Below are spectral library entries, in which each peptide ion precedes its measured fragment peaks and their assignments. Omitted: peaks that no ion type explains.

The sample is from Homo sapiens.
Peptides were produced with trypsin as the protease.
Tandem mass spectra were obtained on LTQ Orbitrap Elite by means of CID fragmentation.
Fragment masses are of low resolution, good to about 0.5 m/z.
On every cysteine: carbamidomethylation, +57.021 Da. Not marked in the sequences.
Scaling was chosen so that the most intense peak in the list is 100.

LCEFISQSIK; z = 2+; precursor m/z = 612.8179
274.1:22.5 = b2
347.4:12.2 = y3
403.2:11.1 = b3
475.3:7.6 = y4
522.3:2.4 = a4
550.3:17.2 = b4
562.4:32.7 = y5
563.4:4.8 = y5 iso1
663.4:6.8 = b5
675.5:45.7 = y6
822.6:61.1 = y7
823.5:5.9 = y7 iso1
861.5:3.2 = b7-NH3
951.6:100.0 = y8
952.5:10.0 = y8 iso1
1060.6:8.0 = b9-H2O
P(correct): 0.99